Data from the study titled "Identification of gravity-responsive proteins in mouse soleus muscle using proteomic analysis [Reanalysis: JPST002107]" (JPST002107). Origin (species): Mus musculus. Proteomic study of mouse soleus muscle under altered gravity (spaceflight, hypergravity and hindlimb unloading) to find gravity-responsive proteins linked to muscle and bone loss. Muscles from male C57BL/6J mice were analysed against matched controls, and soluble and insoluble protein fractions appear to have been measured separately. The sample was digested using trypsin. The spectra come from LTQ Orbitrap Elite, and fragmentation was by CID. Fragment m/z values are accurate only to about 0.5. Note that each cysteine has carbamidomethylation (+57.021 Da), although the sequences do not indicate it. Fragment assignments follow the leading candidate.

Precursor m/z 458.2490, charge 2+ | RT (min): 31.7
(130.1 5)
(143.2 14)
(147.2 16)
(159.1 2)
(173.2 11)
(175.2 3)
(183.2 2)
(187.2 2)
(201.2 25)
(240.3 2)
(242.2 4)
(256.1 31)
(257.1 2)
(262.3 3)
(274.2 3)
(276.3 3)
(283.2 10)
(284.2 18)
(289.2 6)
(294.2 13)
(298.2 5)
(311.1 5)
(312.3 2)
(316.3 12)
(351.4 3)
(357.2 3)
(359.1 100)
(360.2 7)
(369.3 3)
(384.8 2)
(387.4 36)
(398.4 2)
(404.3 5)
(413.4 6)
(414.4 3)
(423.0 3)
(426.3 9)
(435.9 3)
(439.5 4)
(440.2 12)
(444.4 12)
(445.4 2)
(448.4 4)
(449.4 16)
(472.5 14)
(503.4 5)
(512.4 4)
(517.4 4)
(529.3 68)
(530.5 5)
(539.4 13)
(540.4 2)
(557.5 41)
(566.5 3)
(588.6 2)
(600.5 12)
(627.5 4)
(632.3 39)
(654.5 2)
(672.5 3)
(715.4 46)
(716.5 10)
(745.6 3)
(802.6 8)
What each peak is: [(175.2, "y1 +R"), (262.3, "y2 +S"), (472.5, "y4 +LP"), (529.3, "y5 +G"), (600.5, "y6 +A"), (715.4, "y7 +D"), (802.6, "y8 +S"), (201.2, "b2 +LS"), (316.3, "b3 +D"), (387.4, "b4 +A"), (444.4, "b5 +G"), (557.5, "b6 +L"), (654.5, "b7 +P"), (512.4, "y5-NH3"), (183.2, "b2-H2O"), (369.3, "b4-H2O"), (426.3, "b5-H2O"), (539.4, "b6-H2O"), (173.2, "a2"), (449.4, "precursor-H2O²⁺"), (445.4, "b5 isotope"), (530.5, "y5 isotope"), (540.4, "b6-H2O isotope"), (716.5, "y7 isotope")]
Peptide: LSDAGLPSR (confident, 99%)
Mods: none | Calculated monoisotopic mass: 914.4821 Da | Residues the ladder does not order: none